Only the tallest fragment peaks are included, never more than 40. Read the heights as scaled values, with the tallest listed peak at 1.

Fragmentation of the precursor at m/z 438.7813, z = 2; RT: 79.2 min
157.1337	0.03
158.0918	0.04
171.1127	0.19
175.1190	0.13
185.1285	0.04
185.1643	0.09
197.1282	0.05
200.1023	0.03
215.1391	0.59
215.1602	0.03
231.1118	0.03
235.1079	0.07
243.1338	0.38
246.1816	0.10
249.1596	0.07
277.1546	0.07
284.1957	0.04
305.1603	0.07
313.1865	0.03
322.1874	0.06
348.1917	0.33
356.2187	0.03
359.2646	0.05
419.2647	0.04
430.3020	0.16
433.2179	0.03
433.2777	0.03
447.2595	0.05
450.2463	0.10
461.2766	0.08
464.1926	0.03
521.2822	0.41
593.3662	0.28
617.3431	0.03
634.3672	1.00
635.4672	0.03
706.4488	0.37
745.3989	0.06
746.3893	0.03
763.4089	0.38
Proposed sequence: AVIYALVK
Confidence: almost certain
Lower-ranked matches: none found
Elemental formula: C43H73N9O10
Theoretical neutral mass: 875.5480 Da
Precursor mass error: +0.0 ppm
Share of listed intensity explained: 30%
Protein's organism: Aquifex aeolicus
Precursor neutral mass: 875.548 Da
Order taken from the database: A1-V2, V7-K8
Marked peaks:
246.1816: y2
359.2646: y3
430.3020: y4
593.3662: y5
706.4488: y6
171.1127: b2
284.1957: b3
447.2595: b4
419.2647: a4
348.1917: IYA internal
461.2766: IYAL internal
Likely also present: LELAQFR (2+, m/z 438.75): y1 175.1190, b2 243.1338, y2 322.1874, b3 356.2187, y3 450.2463, y4 521.2822, y5 634.3672, y6 763.4089

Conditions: Source organism: Aquifex aeolicus. Conditions of this sample: strain: VF5; material: cells; medium: SME mineral medium with H2/CO2 and thiosulfate; time: late exponential phase; extract: soluble fraction. Proteins were proteolysed with trypsin. Tandem mass spectra were obtained on Q Exactive by means of HCD fragmentation.